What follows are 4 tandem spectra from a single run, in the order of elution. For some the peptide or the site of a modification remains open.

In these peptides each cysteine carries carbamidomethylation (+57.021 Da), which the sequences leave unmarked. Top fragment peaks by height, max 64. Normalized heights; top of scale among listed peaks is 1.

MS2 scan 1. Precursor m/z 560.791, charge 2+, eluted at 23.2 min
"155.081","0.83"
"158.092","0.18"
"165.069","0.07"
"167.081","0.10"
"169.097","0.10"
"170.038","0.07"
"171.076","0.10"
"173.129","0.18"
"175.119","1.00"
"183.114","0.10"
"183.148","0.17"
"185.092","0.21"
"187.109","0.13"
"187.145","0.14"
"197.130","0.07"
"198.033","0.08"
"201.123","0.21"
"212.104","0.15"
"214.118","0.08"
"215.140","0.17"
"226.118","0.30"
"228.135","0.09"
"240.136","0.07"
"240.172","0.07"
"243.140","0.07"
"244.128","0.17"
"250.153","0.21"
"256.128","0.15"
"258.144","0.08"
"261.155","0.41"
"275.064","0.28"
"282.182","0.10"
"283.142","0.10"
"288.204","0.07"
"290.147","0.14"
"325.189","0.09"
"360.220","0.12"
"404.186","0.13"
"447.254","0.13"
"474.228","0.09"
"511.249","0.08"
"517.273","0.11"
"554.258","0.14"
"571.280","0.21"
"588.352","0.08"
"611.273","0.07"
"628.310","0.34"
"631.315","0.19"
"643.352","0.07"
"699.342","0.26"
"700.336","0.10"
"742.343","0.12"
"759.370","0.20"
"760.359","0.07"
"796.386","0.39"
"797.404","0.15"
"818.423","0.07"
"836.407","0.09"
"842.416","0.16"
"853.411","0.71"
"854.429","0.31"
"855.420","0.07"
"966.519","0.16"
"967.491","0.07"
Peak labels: 155.081 [b2], 158.092 [y1-NH3], 169.097 [internal PA], 171.076 [internal P[Oxidation]G], 175.119 [y1], 226.118 [internal GPA], 240.172 [a3], 250.153 [b3-H2O], 325.189 [b4], 474.228 [y4], 554.258 [y5-NH3], 571.280 [y5], 611.273 [y6-NH3], 628.310 [y6], 699.342 [y7], 796.386 [y8], 853.411 [y9], 966.519 [y10]
Possible peptides: {"GPIGPAGPP[Oxidation]GER": 0.70, "anything else": 0.30}

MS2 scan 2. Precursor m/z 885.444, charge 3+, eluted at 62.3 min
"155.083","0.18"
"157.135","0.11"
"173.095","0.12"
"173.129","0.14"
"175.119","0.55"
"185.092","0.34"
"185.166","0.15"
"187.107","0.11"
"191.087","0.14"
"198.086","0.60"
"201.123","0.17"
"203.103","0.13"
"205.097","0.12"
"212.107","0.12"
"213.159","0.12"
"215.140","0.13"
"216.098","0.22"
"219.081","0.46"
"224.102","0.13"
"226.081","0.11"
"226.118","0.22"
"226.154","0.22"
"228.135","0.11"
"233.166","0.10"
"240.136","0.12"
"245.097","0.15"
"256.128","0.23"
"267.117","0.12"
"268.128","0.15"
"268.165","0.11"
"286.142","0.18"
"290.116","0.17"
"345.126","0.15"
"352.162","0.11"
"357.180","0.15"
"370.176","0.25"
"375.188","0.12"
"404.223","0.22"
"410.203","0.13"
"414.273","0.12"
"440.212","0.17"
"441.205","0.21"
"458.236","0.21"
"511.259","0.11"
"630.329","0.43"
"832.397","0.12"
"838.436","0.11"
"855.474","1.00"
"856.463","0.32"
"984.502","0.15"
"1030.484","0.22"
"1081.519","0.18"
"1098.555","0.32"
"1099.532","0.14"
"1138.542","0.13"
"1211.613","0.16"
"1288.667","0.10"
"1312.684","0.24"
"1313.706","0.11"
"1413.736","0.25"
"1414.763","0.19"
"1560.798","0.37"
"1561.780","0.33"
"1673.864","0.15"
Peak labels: 175.119 [y1], 198.086 [b3-H2O], 216.098 [b3], 290.116 [internal AM[Oxidation]A], 345.126 [b4-H2O], 375.188 [internal ATTT], 404.223 [y3], 630.329 [y5], 838.436 [y7-NH3], 855.474 [y7], 984.502 [y8], 1081.519 [y9-NH3], 1098.555 [y9], 1312.684 [y11], 1413.736 [y12], 1560.798 [y13], 1673.864 [y14]
Possible peptides: {"GSAM[Oxidation]AATTTTAIFTTLNEPKPETQR with an M+1 precursor": 0.90}
Intensity explained: 40% | Cleavages seen: 11 of 24 | Order taken from the database: G1-A3, M4-A11, T15-L16, P19-K20, P21-E22, T23-Q24

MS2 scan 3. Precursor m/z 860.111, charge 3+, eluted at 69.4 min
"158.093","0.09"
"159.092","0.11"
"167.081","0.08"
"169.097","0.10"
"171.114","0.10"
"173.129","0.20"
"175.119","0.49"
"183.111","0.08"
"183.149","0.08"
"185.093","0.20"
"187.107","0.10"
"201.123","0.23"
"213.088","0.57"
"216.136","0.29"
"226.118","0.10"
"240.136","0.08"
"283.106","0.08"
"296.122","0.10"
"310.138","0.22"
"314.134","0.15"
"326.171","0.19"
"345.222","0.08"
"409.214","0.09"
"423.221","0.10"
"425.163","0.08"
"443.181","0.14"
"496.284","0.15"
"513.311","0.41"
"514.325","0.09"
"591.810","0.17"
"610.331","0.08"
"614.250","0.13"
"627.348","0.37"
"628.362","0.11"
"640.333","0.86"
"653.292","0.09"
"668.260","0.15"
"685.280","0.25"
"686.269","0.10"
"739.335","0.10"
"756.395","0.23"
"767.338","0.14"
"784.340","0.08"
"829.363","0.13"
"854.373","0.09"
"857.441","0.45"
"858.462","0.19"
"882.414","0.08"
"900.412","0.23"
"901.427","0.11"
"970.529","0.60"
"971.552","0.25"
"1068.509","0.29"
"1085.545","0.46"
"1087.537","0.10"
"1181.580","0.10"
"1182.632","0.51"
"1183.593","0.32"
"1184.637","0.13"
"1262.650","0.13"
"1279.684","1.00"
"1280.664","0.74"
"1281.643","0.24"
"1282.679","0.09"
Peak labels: 158.093 [y1-NH3], 169.097 [internal PA], 173.129 [internal SL-CO], 175.119 [y1], 183.111 [internal SL-H2O], 187.107 [internal VS], 201.123 [internal SL], 216.136 [b2], 226.118 [internal PAG], 296.122 [internal PDT-H2O], 310.138 [internal PPD], 314.134 [internal PDT], 326.171 [internal PDL], 345.222 [y3], 423.221 [internal PPDL], 496.284 [y5-NH3], 513.311 [y5], 591.810 [y11 2+], 610.331 [y6-NH3], 627.348 [y6], 640.333 [y12 2+], 756.395 [y7], 829.363 [b8], 857.441 [y8], 900.412 [b9], 970.529 [y9], 1068.509 [b11-H2O], 1085.545 [y10], 1181.580 [y23 2+], 1182.632 [y11], 1262.650 [y12-NH3], 1279.684 [y12], 1280.664 [b13-H2O], 1281.643 [b13-NH3]
Possible peptides: {"SKPDTEGNAVSLVPPDLTENPAGLR with an M+1 precursor": 0.99}
Intensity explained: 70% | Cleavages seen: 13 of 24 | Order taken from the database: S1-K2, P3-N8, V10-V13, P21-A22, G23-L24

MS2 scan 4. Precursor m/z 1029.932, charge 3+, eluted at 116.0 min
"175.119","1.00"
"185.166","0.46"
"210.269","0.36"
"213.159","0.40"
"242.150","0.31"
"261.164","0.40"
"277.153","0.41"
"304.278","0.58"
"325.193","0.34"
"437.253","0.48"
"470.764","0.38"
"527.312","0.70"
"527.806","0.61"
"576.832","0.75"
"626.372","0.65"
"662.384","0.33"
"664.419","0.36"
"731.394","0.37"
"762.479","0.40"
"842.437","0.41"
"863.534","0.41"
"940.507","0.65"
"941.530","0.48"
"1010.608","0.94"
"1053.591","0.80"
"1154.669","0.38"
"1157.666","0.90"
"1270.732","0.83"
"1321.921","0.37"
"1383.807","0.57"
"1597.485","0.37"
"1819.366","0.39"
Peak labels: 175.119 [y1], 185.166 [a2], 213.159 [b2], 242.150 [internal LQ], 277.153 [internal YI], 437.253 [y3], 762.479 [y6], 863.534 [y7], 940.507 [b8], 1010.608 [y8], 1053.591 [b9], 1157.666 [y9], 1270.732 [y10], 1383.807 [y11]
Possible peptides: {"VLM[Oxidation]LQEPLLVVAAFYILFFTVIIYVR with an M+1 precursor": 0.65, "VLMLQEP[Oxidation]LLVVAAFYILFFTVIIYVR with an M+1 precursor": 0.25}

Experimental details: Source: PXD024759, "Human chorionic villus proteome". The sample originates from Homo sapiens. Protein digestion was performed with trypsin. Acquisition was done on Q Exactive.